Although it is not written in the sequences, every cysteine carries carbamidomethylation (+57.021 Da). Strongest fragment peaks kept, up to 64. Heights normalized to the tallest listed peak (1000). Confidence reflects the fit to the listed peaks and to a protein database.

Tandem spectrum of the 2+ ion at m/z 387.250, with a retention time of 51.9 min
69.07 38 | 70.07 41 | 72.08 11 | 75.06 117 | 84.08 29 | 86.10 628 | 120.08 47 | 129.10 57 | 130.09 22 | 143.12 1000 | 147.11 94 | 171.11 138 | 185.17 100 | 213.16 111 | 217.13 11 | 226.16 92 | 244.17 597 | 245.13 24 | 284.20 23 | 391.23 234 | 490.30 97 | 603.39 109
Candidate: GIIVFPK (prob. 0.99)
PTMs: none | Molecular formula: C39H64N8O8 | Calculated monoisotopic mass: 772.4847 Da | Backbone bonds with an ion: 5 of 6 | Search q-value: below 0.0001 | Neutral mass: 772.485 Da
Peak labels: {"70.07": "imm. P", "72.08": "imm. V", "84.08": "imm. K-NH3", "86.10": "imm. L/I", "120.08": "imm. F", "129.10": "y1-H2O", "130.09": "y1-NH3", "143.12": "a2", "147.11": "y1", "171.11": "b2", "185.17": "internal IV-CO", "213.16": "internal IV", "217.13": "internal FP-CO", "226.16": "y2-H2O", "244.17": "y2", "245.13": "internal FP", "284.20": "b3", "391.23": "y3", "490.30": "y4", "603.39": "y5"}

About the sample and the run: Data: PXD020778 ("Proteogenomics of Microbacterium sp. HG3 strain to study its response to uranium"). Biological source: Microbacterium sp. Sample details: strain: HG3. Proteins were subjected to digestion with trypsin. The mass spectrometer was Q Exactive HF.